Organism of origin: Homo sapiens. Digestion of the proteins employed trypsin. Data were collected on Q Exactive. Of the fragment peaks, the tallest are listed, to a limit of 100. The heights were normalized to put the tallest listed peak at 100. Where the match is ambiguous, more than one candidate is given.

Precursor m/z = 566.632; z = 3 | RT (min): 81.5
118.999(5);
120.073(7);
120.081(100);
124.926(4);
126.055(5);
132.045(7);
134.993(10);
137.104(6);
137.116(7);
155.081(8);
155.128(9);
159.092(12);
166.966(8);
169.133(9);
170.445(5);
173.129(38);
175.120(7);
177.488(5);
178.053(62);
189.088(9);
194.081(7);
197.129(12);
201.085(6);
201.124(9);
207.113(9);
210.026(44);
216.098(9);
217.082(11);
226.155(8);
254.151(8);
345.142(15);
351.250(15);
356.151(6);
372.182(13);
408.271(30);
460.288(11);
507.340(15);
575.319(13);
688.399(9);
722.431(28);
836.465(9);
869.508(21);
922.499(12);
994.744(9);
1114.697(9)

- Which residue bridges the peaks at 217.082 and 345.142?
  For a gap of 128.060, the match is glutamine (Q), with residue mass 128.059.

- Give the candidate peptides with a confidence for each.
  SEQLEELFSQVGPVK[Label:13C(6)15N(2)] (0.99)

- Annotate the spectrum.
  120.081 is imm(F), 137.116 is y(1)-H2O, 155.128 is y(1), 189.088 is a(2), 217.082 is b(2), 254.151 is int(VGP), 345.142 is b(3), 351.250 is y(3), 408.271 is y(4), 507.340 is y(5), 722.431 is y(7), 869.508 is y(8)

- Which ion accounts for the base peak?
  m/z 120.081 represents imm(F), namely the immonium ion of phenylalanine.

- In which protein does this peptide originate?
  RNA-binding protein 28 (RBM28, Q9NW13), residues 17 to 31.